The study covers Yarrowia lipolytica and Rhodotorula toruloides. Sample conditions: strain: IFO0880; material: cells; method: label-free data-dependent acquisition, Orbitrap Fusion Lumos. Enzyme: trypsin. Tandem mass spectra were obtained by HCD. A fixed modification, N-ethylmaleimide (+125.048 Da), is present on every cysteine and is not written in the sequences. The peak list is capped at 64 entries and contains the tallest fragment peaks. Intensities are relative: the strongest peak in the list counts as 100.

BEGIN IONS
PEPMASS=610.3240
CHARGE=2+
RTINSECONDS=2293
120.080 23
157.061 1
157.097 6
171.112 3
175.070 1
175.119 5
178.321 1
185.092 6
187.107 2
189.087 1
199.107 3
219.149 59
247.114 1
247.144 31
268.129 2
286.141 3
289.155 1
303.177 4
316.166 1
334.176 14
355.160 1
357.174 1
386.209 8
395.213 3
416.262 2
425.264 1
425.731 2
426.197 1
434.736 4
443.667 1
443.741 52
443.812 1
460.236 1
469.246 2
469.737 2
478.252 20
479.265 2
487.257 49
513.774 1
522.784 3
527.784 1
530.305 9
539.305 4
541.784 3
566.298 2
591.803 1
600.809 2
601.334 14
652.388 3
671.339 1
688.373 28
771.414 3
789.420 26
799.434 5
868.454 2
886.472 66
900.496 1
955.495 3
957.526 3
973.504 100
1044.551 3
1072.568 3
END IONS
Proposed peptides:
1. FVSPTSANIQR, probability 99%
Mods: none; Formula: C53H86N16O17; Mass error: -1.8 ppm; Measured neutral mass: 1218.633 Da; Order not shown by the fragments: S6-A7
Fragment annotation:
973.504 → y9
886.472 → y8
219.149 → a2
443.741 → y8++
487.257 → y9++
247.144 → b2
688.373 → y6
789.420 → y7
120.080 → imm. F
478.252 → y9-H2O++
334.176 → b3
530.305 → y4
386.209 → y7-H2O++
185.092 → internal-SP
157.097 → internal-SP-CO
175.119 → y1
434.736 → y8-H2O++
303.177 → y2
199.107 → internal-PT
955.495 → y9-H2O
286.141 → internal-SPT
395.213 → y7++
1072.568 → y10
771.414 → y7-H2O
171.112 → internal-PT-CO
187.107 → internal-VS
268.129 → internal-SPT-H2O
416.262 → y3
527.784 → y10-H2O++
357.174 → internal-PTSA
189.087 → internal-TS
316.166 → b3-H2O